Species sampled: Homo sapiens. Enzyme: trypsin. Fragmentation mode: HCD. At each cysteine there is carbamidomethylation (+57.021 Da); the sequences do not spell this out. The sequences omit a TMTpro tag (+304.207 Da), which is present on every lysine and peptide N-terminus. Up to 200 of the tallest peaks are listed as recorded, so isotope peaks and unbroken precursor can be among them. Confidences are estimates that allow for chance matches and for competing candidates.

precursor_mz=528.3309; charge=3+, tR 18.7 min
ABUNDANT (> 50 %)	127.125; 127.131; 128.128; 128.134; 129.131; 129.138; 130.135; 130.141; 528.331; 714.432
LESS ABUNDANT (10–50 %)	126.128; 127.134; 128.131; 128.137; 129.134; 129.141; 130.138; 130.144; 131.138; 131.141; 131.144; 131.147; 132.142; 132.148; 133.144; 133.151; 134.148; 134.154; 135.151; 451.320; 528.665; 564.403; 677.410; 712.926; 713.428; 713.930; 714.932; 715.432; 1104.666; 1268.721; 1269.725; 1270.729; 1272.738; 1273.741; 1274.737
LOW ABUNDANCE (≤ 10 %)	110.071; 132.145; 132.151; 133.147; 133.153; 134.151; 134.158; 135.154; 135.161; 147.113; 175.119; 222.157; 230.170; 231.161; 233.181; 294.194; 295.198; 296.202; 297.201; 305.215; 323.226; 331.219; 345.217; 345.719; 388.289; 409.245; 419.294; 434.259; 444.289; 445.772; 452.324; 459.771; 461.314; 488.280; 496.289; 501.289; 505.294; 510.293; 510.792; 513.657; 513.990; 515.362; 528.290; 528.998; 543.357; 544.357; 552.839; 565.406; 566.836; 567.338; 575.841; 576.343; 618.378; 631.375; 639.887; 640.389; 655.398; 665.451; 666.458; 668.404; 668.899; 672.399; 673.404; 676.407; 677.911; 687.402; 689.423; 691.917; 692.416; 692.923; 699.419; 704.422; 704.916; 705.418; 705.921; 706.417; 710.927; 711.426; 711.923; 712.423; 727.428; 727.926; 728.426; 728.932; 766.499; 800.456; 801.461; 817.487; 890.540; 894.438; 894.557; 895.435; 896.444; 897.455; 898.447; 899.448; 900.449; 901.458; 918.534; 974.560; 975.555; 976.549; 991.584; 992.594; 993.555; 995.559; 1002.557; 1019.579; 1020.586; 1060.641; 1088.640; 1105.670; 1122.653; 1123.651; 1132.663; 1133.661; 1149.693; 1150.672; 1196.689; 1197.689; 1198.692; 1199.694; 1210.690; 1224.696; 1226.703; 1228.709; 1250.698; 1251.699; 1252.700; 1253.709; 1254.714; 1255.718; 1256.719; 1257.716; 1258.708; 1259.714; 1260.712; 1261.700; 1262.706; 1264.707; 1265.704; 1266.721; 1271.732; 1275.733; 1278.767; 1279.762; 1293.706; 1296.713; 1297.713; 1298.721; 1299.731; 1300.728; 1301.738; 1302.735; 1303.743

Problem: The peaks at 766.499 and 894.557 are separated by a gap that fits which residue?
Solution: Observed 128.058, residue mass 128.059, matched to glutamine (Q).

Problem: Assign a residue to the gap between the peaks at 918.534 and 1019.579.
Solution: Gap of 101.045 observed, consistent with residue mass 101.048 for threonine (T).

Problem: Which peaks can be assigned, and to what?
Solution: y1 = 451.320, y2 = 564.403, y3 = 665.451, y4 = 766.499, y5 = 894.557, b1 = 461.314, b1 2+ = 231.161, b3 = 689.423, b3 2+ = 345.217, b4 = 817.487, b4 2+ = 409.245, b5 = 918.534, b5 2+ = 459.771, b6 = 1019.579, b6 2+ = 510.293, b7 = 1132.663, b7 2+ = 566.836, y7-H2O = 1104.666, b2-NH3 = 543.357, b3-NH3 = 672.399, b4-NH3 = 800.456, b6-NH3 = 1002.557, b6-H2O 2+ = 501.289, a5 = 890.540, a6 = 991.584, precursor 3+ = 528.331, intact tag = 305.215, tag reporter = 126.128, tag reporter = 127.125, tag reporter = 127.131, tag reporter = 127.134, tag reporter = 128.128, tag reporter = 128.131, tag reporter = 128.134, tag reporter = 128.137, tag reporter = 129.131, tag reporter = 129.134, tag reporter = 129.138, tag reporter = 129.141, tag reporter = 130.135, tag reporter = 130.138, tag reporter = 130.141, tag reporter = 130.144, tag reporter = 131.138, tag reporter = 131.141, tag reporter = 131.144, tag reporter = 131.147, tag reporter = 132.142, tag reporter = 132.145, tag reporter = 132.148, tag reporter = 132.151, tag reporter = 133.144, tag reporter = 133.147, tag reporter = 133.151, tag reporter = 133.153, tag reporter = 134.148, tag reporter = 134.151, tag reporter = 134.154, tag reporter = 134.158, tag reporter = 135.151, tag reporter = 135.154, tag reporter = 135.161, b3 2+ isotope = 345.719, y1 isotope = 452.324, b6 2+ isotope = 510.792, precursor 3+ isotope = 528.665, precursor 3+ 2nd isotope = 528.998, b2-NH3 isotope = 544.357, y2 isotope = 565.406, b7 2+ isotope = 567.338, y3 isotope = 666.458, b3-NH3 isotope = 673.404, b4-NH3 isotope = 801.461, a6 isotope = 992.594, b6 isotope = 1020.586, y7-H2O isotope = 1105.670, b7 isotope = 1133.661

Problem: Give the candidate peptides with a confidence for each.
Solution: RVEQTTLK
Estimated probability: 99%
Runners-up: nothing close

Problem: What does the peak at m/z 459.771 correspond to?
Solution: m/z 459.771 is due to b5 2+, that is, the first 5 residues (RVEQT), charge 2+.

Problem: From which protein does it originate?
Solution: TBC1 domain family member 13 (TBC1D13, Q9NVG8), residues 161 to 168.